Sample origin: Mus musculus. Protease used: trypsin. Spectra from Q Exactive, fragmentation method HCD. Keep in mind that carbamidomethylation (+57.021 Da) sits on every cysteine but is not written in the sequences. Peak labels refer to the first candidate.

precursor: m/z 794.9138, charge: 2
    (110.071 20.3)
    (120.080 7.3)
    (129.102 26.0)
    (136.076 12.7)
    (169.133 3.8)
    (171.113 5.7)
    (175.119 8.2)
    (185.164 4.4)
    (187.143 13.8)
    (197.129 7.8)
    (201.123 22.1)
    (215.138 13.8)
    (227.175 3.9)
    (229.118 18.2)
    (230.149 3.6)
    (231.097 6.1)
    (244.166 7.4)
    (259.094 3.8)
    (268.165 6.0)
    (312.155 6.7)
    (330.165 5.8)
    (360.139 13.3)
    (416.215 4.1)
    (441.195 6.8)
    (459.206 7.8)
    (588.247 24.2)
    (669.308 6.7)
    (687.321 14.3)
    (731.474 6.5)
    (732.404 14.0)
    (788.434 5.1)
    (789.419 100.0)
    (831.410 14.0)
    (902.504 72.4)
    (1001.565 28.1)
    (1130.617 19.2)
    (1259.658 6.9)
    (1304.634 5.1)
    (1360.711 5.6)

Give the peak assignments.
175.119 -> y1 +R, 732.404 -> y5, 789.419 -> y6 +G, 902.504 -> y7 +I, 1001.565 -> y8 +V, 1130.617 -> y9 +E, 1259.658 -> y10 +E, 1360.711 -> y11 +T, 229.118 -> b2 +DL, 330.165 -> b3 +T, 459.206 -> b4 +E, 588.247 -> b5 +E, 687.321 -> b6 +V, 312.155 -> b3-H2O, 441.195 -> b4-H2O, 669.308 -> b6-H2O, 201.123 -> a2, 171.113 -> internal IG, 187.143 -> internal LT-CO, 197.129 -> internal LT-H2O, 215.138 -> internal LT, 231.097 -> internal TE, 259.094 -> internal EE, 360.139 -> internal TEE

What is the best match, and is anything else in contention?
DLTEEVIGSEVK[GG]R
Reliability: firm, 99%
Alternatives: none in contention

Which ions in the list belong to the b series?
b2, b3, b4, b5 and b6.

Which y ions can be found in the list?
y1, y5, y6, y7, y8, y9, y10 and y11.